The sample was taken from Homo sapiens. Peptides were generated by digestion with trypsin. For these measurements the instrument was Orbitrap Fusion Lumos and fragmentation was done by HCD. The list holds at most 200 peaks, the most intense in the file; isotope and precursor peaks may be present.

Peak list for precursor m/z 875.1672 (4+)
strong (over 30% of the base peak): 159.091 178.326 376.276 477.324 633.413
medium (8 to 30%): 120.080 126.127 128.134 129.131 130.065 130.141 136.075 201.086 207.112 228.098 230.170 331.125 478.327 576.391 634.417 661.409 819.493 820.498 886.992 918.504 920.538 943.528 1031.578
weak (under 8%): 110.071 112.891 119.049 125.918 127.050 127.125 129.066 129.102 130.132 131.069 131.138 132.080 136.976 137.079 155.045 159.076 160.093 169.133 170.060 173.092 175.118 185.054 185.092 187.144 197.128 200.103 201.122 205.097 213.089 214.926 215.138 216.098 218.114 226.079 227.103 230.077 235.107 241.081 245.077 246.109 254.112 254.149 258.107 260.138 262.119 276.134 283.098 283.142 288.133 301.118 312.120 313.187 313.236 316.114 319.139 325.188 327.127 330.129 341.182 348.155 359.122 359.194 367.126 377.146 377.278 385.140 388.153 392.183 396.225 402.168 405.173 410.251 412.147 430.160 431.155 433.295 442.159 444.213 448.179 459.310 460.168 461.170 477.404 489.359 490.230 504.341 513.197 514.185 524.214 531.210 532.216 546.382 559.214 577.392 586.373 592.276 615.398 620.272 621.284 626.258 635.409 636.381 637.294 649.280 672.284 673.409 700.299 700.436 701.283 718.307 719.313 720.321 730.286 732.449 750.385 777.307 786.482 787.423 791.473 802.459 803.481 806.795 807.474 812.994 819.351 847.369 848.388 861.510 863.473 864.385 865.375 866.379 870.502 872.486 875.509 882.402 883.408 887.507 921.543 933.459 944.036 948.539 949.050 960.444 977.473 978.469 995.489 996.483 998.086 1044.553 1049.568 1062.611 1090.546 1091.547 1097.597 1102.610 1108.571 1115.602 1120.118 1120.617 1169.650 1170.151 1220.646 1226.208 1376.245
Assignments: 376.276 (y1+ +K[TMT6plex]), 477.324 (y2+ +T), 576.391 (y3+ +V), 633.413 (y4+ +G), 819.493 (y5+ +W), 410.251 (y5++), 920.538 (y6+ +T), 1220.646 (y9+ +GNE), 246.109 (b3+ +SGT), 359.194 (b4+ +I), 621.284 (b6+ +FD), 882.402 (b8+ +NF), 995.489 (b9+ +L), 1108.571 (b10+ +I), 459.310 (y2-H2O+), 615.398 (y4-H2O+), 802.459 (y5-NH3+), 1031.578 (y7-H2O+), 228.098 (b3-H2O+), 341.182 (b4-H2O+), 718.307 (b7-NH3+), 864.385 (b8-H2O+), 865.375 (b8-NH3+), 977.473 (b9-H2O+), 1091.547 (b10-NH3+), 218.114 (a3+), 159.076 (int. GT), 173.092 (int. EA-CO), 187.144 (int. TI-CO), 197.128 (int. TI-H2O), 201.086 (int. EA), 201.122 (int. VT), 205.097 (int. FG), 207.112 (int. AY-CO), 215.138 (int. TI), 216.098 (int. TN), 230.077 (int. DN), 235.107 (int. AY), 245.077 (int. DE), 260.138 (int. TW-CO), 262.119 (int. NF), 288.133 (int. TW), 312.120 (int. AEE-H2O), 316.114 (int. DEA), 319.139 (int. FGN), 330.129 (int. AEE), 331.125 (int. TND), 359.122 (int. NDE), 377.146 (int. FDN), 430.160 (int. NDEA), 448.179 (int. EFGN), 460.168 (int. TNDE), 490.230 (int. IFDN), 524.214 (int. FDNF), 120.080 (F immonium), 136.075 (Y immonium), 159.091 (W immonium), 230.170 (intact tag), 126.127 (tag reporter), 127.125 (tag reporter), 128.134 (tag reporter), 129.131 (tag reporter), 130.132 (tag reporter), 130.141 (tag reporter), 131.138 (tag reporter), 137.079 (Y immonium 13C), 160.093 (W immonium 13C), 377.278 (y1+ 13C), 461.170 (int. TNDE 13C), 478.327 (y2+ 13C), 577.392 (y3+ 13C), 634.417 (y4+ 13C), 719.313 (b7-NH3+ 13C), 820.498 (y5+ 13C), 866.379 (b8-NH3+ 13C), 883.408 (b8+ 13C), 921.543 (y6+ 13C), 978.469 (b9-H2O+ 13C)
Proposed peptide: SGTIFDNFLITNDEAYAEEFGNETWGVTK[TMT6plex], probability 0.90
Modified residues: a TMT 6/10/11-plex tag on K29
Chemical formula: C155[13C]4H230N35[15N]O53
Calculated monoisotopic mass: 3496.6514 Da
Mass error: -3.3 ppm
Explained intensity: 66%
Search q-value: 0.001
Protein: Calreticulin (CALR, P27797)
Location: 323-351
Protein's organism: Homo sapiens
Neutral mass: 3496.640 Da
Order not fixed by the main ion series: S1-T3, F5-D6, N7-F8, T11-F20, G21-E23